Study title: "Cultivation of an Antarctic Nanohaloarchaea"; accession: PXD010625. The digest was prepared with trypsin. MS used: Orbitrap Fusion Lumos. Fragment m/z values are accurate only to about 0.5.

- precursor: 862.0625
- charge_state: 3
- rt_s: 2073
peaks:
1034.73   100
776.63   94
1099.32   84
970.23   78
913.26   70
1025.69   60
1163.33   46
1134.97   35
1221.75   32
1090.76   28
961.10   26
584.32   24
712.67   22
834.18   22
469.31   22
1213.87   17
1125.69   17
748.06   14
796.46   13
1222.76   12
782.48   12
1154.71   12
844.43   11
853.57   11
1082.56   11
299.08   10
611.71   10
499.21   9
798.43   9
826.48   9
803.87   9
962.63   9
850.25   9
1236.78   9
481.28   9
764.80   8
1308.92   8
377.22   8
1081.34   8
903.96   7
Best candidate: GTTGAEENTGDGAGIMVARPDDFFR - 99%
PTMs: none; Calculated mass: 2583.1660 Da; Explained intensity: 80%; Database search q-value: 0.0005; Measured neutral mass: 2583.166 Da
Ions assigned: y3+ 469.31 | y4+ 584.32 | y6+ 796.46 | y12++ 712.67 | y13++ 748.06 | y14++ 776.63 | y15++ 834.18 | y17++ 913.26 | y18++ 970.23 | y19++ 1034.73 | y20++ 1099.32 | y21++ 1134.97 | y22++ 1163.33 | y23++ 1213.87 | y10-NH3+ 1236.78 | y16-H2O++ 853.57 | y17-H2O++ 903.96 | y18-H2O++ 961.10 | y19-H2O++ 1025.69 | y21-H2O++ 1125.69 | b4-H2O+ 299.08 | b9-NH3+ 844.43 | b6-H2O+ or y13+++ 499.21